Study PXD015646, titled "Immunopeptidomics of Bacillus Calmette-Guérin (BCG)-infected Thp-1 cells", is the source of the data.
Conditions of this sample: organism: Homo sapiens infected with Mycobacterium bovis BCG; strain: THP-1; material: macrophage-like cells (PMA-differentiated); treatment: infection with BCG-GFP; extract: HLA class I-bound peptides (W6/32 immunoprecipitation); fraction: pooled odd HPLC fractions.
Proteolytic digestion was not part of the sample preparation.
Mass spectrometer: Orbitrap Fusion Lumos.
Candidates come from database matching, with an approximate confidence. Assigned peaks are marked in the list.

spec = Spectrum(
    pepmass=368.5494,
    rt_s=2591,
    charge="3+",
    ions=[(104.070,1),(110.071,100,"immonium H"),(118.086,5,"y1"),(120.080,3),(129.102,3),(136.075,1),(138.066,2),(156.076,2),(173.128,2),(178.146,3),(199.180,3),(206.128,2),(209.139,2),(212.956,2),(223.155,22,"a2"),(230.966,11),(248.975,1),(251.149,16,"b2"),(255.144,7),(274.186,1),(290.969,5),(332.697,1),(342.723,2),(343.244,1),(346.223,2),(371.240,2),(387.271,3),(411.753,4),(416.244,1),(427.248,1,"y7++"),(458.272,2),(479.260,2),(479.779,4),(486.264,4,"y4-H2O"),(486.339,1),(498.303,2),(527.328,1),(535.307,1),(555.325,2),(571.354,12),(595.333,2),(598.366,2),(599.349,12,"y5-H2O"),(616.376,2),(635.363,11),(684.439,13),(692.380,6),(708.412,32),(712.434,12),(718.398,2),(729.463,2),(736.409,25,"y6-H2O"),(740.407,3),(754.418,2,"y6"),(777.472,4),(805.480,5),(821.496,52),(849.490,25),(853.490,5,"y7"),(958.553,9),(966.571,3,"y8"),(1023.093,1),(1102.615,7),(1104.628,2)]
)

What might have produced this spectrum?
HLVHLRETV
Est. probability: 98%
Close rivals: none

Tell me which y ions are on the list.
y1, y6, y7 and y8.